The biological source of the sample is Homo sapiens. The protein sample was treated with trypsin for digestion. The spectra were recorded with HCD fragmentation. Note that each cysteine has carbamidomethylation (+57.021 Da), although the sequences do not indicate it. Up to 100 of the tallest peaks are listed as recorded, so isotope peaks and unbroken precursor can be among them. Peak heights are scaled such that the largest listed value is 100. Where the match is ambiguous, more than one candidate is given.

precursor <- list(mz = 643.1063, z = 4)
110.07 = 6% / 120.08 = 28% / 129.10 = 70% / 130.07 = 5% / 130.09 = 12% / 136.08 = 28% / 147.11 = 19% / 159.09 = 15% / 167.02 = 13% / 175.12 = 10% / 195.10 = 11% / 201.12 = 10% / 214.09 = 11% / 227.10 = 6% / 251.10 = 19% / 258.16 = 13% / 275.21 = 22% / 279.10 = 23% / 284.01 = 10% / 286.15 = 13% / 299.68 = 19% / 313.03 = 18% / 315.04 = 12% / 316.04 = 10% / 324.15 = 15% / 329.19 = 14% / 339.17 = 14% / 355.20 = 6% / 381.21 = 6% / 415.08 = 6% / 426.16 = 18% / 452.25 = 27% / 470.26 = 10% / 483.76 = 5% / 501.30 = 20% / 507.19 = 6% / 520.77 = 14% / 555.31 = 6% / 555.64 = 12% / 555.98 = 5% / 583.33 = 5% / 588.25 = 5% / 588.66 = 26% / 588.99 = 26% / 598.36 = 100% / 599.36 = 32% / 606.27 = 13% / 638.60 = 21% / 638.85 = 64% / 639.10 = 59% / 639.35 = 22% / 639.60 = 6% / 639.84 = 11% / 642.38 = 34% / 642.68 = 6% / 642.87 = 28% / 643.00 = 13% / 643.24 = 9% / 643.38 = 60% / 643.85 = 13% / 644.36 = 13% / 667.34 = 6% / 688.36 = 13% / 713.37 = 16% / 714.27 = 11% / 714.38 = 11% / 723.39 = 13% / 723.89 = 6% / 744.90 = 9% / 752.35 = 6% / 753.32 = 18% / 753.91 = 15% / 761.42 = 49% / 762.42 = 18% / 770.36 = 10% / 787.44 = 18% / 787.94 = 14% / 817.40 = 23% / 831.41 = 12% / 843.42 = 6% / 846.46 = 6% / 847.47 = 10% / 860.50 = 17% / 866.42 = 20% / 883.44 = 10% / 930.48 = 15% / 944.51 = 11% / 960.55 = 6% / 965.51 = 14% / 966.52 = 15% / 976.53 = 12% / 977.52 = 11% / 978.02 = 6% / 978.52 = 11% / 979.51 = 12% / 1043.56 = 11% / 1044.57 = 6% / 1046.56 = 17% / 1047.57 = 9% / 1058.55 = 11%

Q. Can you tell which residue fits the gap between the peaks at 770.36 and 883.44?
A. It works out to 113.08, which fits leucine or isoleucine (L/I) (residue mass 113.08).

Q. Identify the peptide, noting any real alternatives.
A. QGHNSVFLIKGDKVWVYPPEKK
Reliability: 0.99
Lower-ranked matches: -

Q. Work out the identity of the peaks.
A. 598.36: y5 | 129.10: y1-H2O | 638.85: precursor-NH3(4+) | 639.10: precursor-NH3(4+)+i | 761.42: y6 | 599.36: y5+i | 120.08: imm. F | 136.08: imm. Y | 452.25: int PPEK | 639.35: precursor-NH3(4+)+2i | 275.21: y2 | 638.60: precursor-H2O(4+) | 866.42: b8-NH3 | 501.30: y4 | 299.68: y5(2+) | 147.11: y1 | 787.44: y13(2+) | 753.32: b7-NH3 | 762.42: y6+i | 1046.56: y8 | 860.50: y7 | 324.15: int PPE | 159.09: imm. W | 753.91: b14-NH3(2+) | 787.94: y13(2+)+i | 286.15: int VW | 258.16: int VW-CO | 606.27: b6-NH3 | 723.39: y12(2+) | 979.51: b9-NH3 | 130.09: y1-NH3 | 639.84: b12-H2O(2+) | 770.36: b7 | 883.44: b8 | 1047.57: y8+i | 639.60: precursor-NH3(4+)+3i | 846.46: b15-H2O(2+) | 227.10: int PE | 752.35: b7-H2O | 507.19: b5-NH3 | 381.21: y6(2+) | 723.89: y12(2+)+i | 110.07: imm. H | 355.20: int PEK

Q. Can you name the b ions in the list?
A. b7 and b8.

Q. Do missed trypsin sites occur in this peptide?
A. Yes, 3: after K10, K13 and K21.

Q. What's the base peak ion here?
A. The ion y5 gives the peak at m/z 598.36; it corresponds to the last 5 residues (PPEKK), charge 1+.

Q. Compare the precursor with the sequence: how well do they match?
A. The calculated m/z is 643.1036, so the error is +4.2 ppm.